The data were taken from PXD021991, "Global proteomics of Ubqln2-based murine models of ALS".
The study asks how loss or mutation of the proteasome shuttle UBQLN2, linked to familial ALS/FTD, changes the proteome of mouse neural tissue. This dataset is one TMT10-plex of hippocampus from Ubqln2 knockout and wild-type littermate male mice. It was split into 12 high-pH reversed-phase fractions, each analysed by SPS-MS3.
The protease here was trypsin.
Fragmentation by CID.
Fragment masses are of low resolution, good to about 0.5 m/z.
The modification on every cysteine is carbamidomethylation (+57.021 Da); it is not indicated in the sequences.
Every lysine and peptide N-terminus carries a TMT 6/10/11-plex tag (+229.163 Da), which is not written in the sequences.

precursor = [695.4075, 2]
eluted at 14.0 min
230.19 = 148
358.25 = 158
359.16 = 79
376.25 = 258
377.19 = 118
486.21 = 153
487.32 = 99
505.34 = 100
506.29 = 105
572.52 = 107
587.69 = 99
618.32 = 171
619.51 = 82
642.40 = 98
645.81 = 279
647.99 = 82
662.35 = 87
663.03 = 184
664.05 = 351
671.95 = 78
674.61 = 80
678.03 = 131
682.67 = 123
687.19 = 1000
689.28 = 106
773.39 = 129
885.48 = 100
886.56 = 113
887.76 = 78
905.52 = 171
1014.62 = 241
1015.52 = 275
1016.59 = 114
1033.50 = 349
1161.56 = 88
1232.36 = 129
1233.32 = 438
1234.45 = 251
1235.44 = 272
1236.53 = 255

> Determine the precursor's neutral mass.
From (m/z − 1.00728) × 2 we get 1388.800 Da.

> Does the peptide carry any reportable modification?
Negative.

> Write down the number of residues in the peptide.
8 residues in total.

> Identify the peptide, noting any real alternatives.
QQSQALEK
Estimated confidence: near certain

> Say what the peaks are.
358.25 [b(1)], 376.25 [y(1)], 486.21 [b(2)], 505.34 [y(2)], 618.32 [y(3)], 619.51 [y(3) 13C], 687.19 [p-NH3^2+], 689.28 [y(4)], 885.48 [b(6)], 886.56 [y(6)-H2O], 887.76 [y(6)-H2O 13C], 1014.62 [b(7) or y(7)-H2O], 1015.52 [y(7)-NH3], 1016.59 [y(7)-NH3 13C]

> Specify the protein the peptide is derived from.
A-kinase anchor protein 9 (Akap9, Q70FJ1, Mus musculus), residues 2013 to 2020.

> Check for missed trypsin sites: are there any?
No, none.